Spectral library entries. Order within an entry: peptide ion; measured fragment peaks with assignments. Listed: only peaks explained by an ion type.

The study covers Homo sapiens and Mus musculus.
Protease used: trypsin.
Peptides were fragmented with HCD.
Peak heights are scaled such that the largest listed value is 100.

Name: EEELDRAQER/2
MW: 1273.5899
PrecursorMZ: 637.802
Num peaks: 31
112.09 4 R-NH3 immonium
158.09 3 y1-NH3
175.12 33 y1
231.10 5 a2
241.08 8 b2-H2O
259.09 7 b2
287.14 3 y2-NH3
304.16 2 y2
330.18 52 y5^2
370.12 5 b3-H2O
387.70 3 y6^2
388.13 4 b3
432.22 4 y3
444.24 14 y7^2
483.21 2 b4-H2O
499.75 2 y8-H2O^2
503.26 9 y4
508.76 27 y8^2
564.27 3 y9-H2O^2
573.28 25 y9^2
628.80 100 p-H2O^2
642.33 7 y5-NH3
659.36 2 y5
757.36 18 y6-NH3
772.35 4 b6
870.44 10 y7-NH3
953.42 4 b8-H2O
971.45 7 b8
999.48 11 y8-NH3
1082.47 3 b9-H2O
1100.48 24 b9
Probability correct: 99%

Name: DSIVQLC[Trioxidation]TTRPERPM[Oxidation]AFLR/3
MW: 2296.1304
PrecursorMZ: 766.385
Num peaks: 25
120.08 6 F immonium
173.13 6 internal SI-CO
175.12 9 y1
185.17 13 internal IV-CO
201.12 5 internal SI
213.16 7 internal IV
227.10 4 internal PE
228.14 7 internal VQ
298.14 28 b3-H2O
316.15 19 b3
415.22 9 b4
453.76 5 y7^2
534.80 27 y9-CH4SO^2
566.80 100 y9^2
695.37 9 y11^2
733.37 7 y6-NH3
745.90 6 y12^2
789.40 23 y13-CH4SO^2
821.39 35 y13^2
845.94 15 y14-CH4SO^2
877.94 28 y14^2
909.97 22 y15-CH4SO^2
933.46 7 y15-NH3^2
941.97 28 y15^2
991.49 23 y16^2
Probability correct: 85%
Also possible: DSIVQLC[Trioxidation]TTRPERP[Oxidation]MAFLR 5%

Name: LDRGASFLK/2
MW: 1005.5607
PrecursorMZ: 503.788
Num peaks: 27
120.08 41 F immonium
129.10 57 y1-H2O
130.09 50 y1-NH3
147.11 73 y1
201.12 4 a2
242.19 4 y2-H2O
260.20 18 y2
385.22 4 b3
389.73 12 y7^2
407.26 3 y3
494.78 4 p-H2O^2
495.27 6 p-NH3^2
513.28 3 b5
565.34 3 y5
572.31 2 a6
582.30 6 b6-H2O
600.31 22 b6
604.35 3 y6-H2O
622.36 3 y6
719.38 43 a7
729.36 6 b7-H2O
730.35 3 b7-NH3
747.38 100 b7
761.43 3 y7-NH3
832.47 57 a8
860.46 52 b8
876.46 4 y8-NH3
Probability correct: 99%

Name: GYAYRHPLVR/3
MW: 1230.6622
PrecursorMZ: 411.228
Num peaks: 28
110.07 19 H immonium
112.09 3 R-NH3 immonium
136.08 58 Y immonium
158.09 3 y1-NH3
175.12 20 y1
183.15 7 internal PL-CO
193.10 66 a2
211.14 3 internal PL
221.09 10 b2
242.67 35 y4^2
257.16 3 y2-NH3
274.19 10 y2
292.13 3 b3
337.86 3 y8^3
387.27 19 y3
389.25 3 y6^2
391.21 4 internal AYR
392.22 9 y9^3
462.26 4 y7-NH3^2
470.78 23 y7^2
484.32 30 y4
497.78 11 y8-NH3^2
506.30 100 y8^2
528.27 4 internal AYRH
611.29 10 b5
621.38 9 y5
720.36 7 a6
748.35 10 b6
Probability correct: 99%